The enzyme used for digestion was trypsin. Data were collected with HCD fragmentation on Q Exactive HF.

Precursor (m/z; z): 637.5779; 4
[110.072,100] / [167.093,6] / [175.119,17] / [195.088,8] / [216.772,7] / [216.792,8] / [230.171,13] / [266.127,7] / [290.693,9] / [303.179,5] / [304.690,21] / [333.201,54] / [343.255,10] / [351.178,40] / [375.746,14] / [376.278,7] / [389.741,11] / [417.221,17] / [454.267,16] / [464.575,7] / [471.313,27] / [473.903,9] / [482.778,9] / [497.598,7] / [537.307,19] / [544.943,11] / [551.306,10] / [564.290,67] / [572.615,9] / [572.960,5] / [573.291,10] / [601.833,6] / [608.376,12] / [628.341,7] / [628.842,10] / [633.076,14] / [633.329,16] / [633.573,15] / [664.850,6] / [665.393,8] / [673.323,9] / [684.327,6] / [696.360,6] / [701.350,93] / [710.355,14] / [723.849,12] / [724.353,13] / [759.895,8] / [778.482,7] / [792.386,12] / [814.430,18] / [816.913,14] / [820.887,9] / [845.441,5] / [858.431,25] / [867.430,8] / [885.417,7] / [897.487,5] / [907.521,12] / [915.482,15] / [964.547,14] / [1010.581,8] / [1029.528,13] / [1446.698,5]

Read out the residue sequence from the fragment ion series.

Taking the precursor at m/z 637.5779 with its charge of 4+, we get a neutral mass of 2546.282 Da.

Start at 19.018 (water plus a proton) and follow the y series from the C-terminus:
y1 175.119: +156.101 = R
y2 303.179: +128.060 = Q
y3 417.221: +114.042 = N
y4 564.290: +147.069 = F
y5 701.350: +137.060 = H
y6 814.430: +113.080 = L/I
y7 915.482: +101.052 = T
y8 1029.528: +114.046 = N
y? 1446.698: +417.170 = a gap that this step does not resolve
Whole peptide (MH+) minus the last y ion: 1100.59 = a gap that this step does not resolve

b ions in order from the N-terminus, measured from a proton (1.007):
b1 343.255: +342.248 = L/I with the terminal +229.16
b2 471.313: +128.058 = Q
b3 608.376: +137.063 = H
b4 665.393: +57.017 = G
b5 778.482: +113.089 = L/I
b6 907.521: +129.039 = E
b7 964.547: +57.026 = G

Between the cleavages of b 964.547 and y 1446.698, by the precursor mass: 137.05 = H

Together the steps give (+229.16)-LQHGLEGH(417.170 Da)NTLHFNQR, with each open stretch written as its mass. Leu and Ile weigh the same, so both are written L.

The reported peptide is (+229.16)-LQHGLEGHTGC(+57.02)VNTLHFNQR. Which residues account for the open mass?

TGC(+57.02)V accounts for the 417.170 gap (calc. 417.168).
Calculated mass 2546.276 Da; observed 2546.282 Da.

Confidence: 0.99
Peak assignments: {"imm. H": 110.072, "y5": 701.350, "y4": 564.290, "b4++": 333.201, "y5++": 351.178, "b2": 471.313, "b14-H2O++": 858.431, "b3++": 304.690, "y6": 814.430, "y1": 175.119, "y3": 417.221, "b6++": 454.267, "parent-NH3++++": 633.329, "y7": 915.482, "b13++": 816.913, "b7": 964.547, "b11++": 710.355, "parent-H2O++++": 633.076, "tag ion": 230.171, "y8": 1029.528, "y12++ isotope": 724.353, "y12++": 723.849, "b3": 608.376, "b6": 907.521, "y13++": 792.386, "b13+++": 544.943, "b5++": 389.741, "b1": 343.255, "b8++": 551.306, "b7++": 482.778, "b11+++": 473.903, "y11++": 673.323, "y14++": 820.887, "int. HG": 195.088, "b14++": 867.430, "b4": 665.393, "b12++": 759.895, "int. QH": 266.127, "y15++": 885.417, "b5": 778.482, "int. HG-CO": 167.093, "b9++": 601.833, "y5-NH3": 684.327, "y7-H2O": 897.487, "y2": 303.179, "y12": 1446.698}